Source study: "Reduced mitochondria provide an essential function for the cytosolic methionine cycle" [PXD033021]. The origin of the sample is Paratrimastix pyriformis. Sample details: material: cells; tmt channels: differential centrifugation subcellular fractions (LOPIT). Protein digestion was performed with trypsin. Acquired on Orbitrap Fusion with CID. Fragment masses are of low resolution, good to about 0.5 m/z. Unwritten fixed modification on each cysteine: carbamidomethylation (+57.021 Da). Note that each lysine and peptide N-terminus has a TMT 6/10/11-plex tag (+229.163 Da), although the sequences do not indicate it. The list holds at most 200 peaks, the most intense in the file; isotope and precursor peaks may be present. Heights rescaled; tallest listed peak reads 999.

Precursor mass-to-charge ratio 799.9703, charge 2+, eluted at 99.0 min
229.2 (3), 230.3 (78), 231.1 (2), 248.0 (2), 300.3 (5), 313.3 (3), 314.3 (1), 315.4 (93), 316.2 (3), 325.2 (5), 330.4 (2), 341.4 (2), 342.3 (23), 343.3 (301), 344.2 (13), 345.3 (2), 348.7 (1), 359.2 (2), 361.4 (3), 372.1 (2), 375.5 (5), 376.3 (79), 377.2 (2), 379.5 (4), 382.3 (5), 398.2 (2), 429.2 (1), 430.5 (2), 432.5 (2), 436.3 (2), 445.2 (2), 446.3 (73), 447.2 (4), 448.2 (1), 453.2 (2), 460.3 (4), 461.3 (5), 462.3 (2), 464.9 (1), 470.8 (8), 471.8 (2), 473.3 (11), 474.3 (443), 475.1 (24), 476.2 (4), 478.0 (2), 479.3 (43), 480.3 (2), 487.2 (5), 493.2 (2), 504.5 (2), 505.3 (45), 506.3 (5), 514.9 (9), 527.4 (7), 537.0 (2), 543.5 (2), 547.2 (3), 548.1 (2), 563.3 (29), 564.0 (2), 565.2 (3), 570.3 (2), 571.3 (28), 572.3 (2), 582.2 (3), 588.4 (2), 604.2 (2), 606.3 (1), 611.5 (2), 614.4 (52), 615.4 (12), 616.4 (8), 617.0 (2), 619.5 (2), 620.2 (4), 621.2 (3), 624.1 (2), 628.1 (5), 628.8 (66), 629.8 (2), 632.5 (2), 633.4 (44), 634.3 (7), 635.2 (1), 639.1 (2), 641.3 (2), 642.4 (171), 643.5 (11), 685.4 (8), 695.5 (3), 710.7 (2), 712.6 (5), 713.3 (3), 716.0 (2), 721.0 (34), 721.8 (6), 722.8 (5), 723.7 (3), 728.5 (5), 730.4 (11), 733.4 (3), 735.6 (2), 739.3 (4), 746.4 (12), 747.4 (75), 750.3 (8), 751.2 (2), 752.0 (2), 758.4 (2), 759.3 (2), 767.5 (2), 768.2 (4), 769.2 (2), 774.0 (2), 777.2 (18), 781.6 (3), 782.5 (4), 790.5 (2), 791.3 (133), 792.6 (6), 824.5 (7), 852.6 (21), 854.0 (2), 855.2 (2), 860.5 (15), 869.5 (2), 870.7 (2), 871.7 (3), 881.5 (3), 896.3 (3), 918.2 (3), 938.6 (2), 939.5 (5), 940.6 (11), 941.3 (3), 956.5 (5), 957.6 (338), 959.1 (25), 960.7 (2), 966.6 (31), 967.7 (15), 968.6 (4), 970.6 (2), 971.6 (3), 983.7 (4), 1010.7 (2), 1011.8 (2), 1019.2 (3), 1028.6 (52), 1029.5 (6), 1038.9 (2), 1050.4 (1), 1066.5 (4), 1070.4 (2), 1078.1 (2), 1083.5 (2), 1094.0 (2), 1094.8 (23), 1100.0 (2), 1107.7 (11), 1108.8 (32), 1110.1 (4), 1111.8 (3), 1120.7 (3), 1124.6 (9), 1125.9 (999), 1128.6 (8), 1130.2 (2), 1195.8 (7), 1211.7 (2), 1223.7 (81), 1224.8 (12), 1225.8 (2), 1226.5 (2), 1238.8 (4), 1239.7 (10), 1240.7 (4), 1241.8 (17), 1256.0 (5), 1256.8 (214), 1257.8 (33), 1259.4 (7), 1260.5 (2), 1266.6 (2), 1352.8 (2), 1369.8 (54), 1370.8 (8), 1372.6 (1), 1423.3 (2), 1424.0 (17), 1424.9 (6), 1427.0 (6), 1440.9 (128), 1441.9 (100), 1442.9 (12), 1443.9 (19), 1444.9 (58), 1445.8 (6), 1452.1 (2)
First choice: LMPAPLNQEK, probability 99%
Modifications: only the fixed ones
Monoisotopic mass: 1597.9267 Da
Precursor error: -0.4 ppm
Bond coverage: 8 of 9
Measured neutral mass: 1597.926 Da
Residues whose order the peaks leave open: P5-L6
Fragment annotation: y1+ 376.3, y2+ 505.3, y3+ 633.4, y4+ 747.4, y6+ 957.6, y6++ 479.3, y7+ 1028.6, y8+ 1125.9, y8++ 563.3, y9+ 1256.8, y9++ 628.8, b1+ 343.3, b2+ 474.3, b3+ 571.3, b4+ 642.4, b6+ 852.6, b7+ 966.6, b8+ 1094.8, b9+ 1223.7, y8-NH3+ 1108.8, a1+ 315.4, a2+ 446.3, a4+ 614.4, precursor-H2O++ 791.3, y1+ isotope 377.2, b2+ isotope 475.1, y2+ isotope 506.3, b3+ isotope 572.3, y3+ isotope 634.3, b4+ isotope 643.5, b7+ isotope 967.7, y7+ isotope 1029.5, b9+ isotope 1224.8, y9+ isotope 1257.8